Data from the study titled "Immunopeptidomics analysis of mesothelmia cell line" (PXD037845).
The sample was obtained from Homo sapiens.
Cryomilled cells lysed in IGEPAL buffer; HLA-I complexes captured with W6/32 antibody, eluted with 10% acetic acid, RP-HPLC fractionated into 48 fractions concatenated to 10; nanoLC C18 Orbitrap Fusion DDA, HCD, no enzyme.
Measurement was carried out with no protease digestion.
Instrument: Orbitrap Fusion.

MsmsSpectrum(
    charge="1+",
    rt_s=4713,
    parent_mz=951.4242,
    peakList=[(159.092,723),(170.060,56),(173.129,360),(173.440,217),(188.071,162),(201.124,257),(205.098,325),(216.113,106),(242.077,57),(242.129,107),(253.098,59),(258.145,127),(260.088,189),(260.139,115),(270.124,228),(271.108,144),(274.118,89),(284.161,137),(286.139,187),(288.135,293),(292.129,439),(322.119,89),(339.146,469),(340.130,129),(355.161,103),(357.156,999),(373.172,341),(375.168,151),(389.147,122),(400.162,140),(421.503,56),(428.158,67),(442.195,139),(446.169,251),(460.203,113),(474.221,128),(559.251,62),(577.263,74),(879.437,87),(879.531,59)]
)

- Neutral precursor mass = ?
  In daltons, 950.417, from (m/z − 1.00728) × 1.

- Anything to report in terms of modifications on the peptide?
  No, there is none to report.

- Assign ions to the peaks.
  159.092: immonium W; 205.098: y1; 242.077: int GDS-H2O; 258.145: int SLG; 260.088: int GDS; 260.139: a2; 274.118: y2-H2O; 286.139: int LGD; 288.135: b2; 292.129: y2; 373.172: int SLGD; 375.168: b3; 389.147: y3-H2O; 446.169: y4-H2O; 559.251: y5-H2O; 577.263: y5

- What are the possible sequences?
  WTSLGDSW
Confidence: firm
Alternative assignments: none in contention

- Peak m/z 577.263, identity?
  You are looking at y5 at m/z 577.263, which corresponds to the last 5 residues (LGDSW), charge 1+.

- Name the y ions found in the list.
  y1, y2 and y5.

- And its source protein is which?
  Epidermal growth factor receptor kinase substrate 8-like protein 1 (EPS8L1, Q8TE68), residues 394 to 401.